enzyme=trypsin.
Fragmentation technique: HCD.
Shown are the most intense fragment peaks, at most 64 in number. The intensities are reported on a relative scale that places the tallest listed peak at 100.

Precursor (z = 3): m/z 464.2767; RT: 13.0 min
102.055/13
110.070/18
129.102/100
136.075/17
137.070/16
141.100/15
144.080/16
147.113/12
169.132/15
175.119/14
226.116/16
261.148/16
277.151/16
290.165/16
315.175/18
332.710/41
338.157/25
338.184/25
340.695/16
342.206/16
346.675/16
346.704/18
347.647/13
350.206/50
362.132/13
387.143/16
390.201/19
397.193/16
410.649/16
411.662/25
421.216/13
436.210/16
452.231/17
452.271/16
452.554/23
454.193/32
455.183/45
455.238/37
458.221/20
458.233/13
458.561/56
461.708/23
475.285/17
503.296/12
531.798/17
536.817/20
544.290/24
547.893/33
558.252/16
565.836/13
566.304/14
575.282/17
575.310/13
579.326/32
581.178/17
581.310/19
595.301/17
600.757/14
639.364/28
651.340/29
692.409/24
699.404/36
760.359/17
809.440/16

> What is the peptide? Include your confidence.
LKEAHLPVIENK
ID confidence: confident

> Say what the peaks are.
mz,ion
129.10,y1-H2O+
350.21,y6++
699.40,y6+
579.33,b5+
639.36,y11++
692.41,b6+
390.20,y3+
110.07,immonium H
346.70,b6++
475.29,y8++
290.17,b5++
566.30,y10-H2O++
102.06,immonium E
575.31,y10++
565.84,b10++
147.11,y1+